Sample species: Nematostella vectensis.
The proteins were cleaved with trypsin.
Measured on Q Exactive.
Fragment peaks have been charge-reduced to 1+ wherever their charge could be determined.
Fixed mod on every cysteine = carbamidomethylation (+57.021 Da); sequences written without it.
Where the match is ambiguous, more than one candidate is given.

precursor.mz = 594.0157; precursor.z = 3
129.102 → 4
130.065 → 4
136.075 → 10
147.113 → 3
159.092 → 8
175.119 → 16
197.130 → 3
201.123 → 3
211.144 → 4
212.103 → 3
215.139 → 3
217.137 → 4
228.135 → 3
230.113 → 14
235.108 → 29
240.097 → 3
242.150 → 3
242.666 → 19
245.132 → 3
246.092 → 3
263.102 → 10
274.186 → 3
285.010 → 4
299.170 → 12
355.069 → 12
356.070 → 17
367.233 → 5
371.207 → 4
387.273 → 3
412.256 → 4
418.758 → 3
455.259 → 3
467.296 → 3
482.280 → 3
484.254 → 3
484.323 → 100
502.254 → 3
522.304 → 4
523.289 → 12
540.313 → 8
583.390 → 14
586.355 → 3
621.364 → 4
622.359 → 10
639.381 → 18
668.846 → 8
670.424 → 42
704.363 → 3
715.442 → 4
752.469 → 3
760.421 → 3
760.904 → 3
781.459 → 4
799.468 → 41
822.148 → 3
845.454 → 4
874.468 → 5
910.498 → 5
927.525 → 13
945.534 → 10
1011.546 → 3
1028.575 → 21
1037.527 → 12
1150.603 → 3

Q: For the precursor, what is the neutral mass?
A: The neutral mass is 1779.025 Da, from (m/z − 1.00728) × 3.

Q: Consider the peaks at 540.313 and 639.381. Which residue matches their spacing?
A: Peak-to-peak difference 99.068; matches valine (V), residue mass 99.068.

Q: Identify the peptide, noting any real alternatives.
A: QGLLQVLTQESVPLVR
Estimated confidence: secure, 99%

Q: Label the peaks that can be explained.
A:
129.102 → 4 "unassigned"
130.065 → 4 "unassigned"
136.075 → 10 "unassigned"
147.113 → 3 "unassigned"
159.092 → 8 "unassigned"
175.119 → 16 "y1"
197.130 → 3 "int(VP)"
201.123 → 3 "unassigned"
211.144 → 4 "int(PL)"
212.103 → 3 "int(TQ-H2O)"
215.139 → 3 "int(LT)"
217.137 → 4 "unassigned"
228.135 → 3 "int(QV)"
230.113 → 14 "int(TQ)"
235.108 → 29 "unassigned"
240.097 → 3 "unassigned"
242.150 → 3 "int(LQ)"
242.666 → 19 "y4++"
245.132 → 3 "unassigned"
246.092 → 3 "unassigned"
263.102 → 10 "unassigned"
274.186 → 3 "y2"
285.010 → 4 "unassigned"
299.170 → 12 "b3"
355.069 → 12 "unassigned"
356.070 → 17 "unassigned"
367.233 → 5 "unassigned"
371.207 → 4 "unassigned"
387.273 → 3 "y3"
412.256 → 4 "b4"
418.758 → 3 "unassigned"
455.259 → 3 "y8-H2O++"
467.296 → 3 "y4-NH3"
482.280 → 3 "unassigned"
484.254 → 3 "unassigned"
484.323 → 100 "y4"
502.254 → 3 "unassigned"
522.304 → 4 "b5-H2O"
523.289 → 12 "b5-NH3"
540.313 → 8 "b5"
583.390 → 14 "y5"
586.355 → 3 "unassigned"
621.364 → 4 "b6-H2O"
622.359 → 10 "b6-NH3"
639.381 → 18 "b6"
668.846 → 8 "unassigned"
670.424 → 42 "y6"
704.363 → 3 "unassigned"
715.442 → 4 "unassigned"
752.469 → 3 "b7"
760.421 → 3 "unassigned"
760.904 → 3 "unassigned"
781.459 → 4 "y7-H2O"
799.468 → 41 "y7"
822.148 → 3 "unassigned"
845.454 → 4 "unassigned"
874.468 → 5 "unassigned"
910.498 → 5 "y8-NH3"
927.525 → 13 "y8"
945.534 → 10 "unassigned"
1011.546 → 3 "y9-NH3"
1028.575 → 21 "y9"
1037.527 → 12 "unassigned"
1150.603 → 3 "unassigned"

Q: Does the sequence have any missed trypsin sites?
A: Missed sites: 0.

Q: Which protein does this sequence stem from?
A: Importin N-terminal domain-containing protein (NEMVEDRAFT_v1g248390, A7T0R7), residues 80 to 95.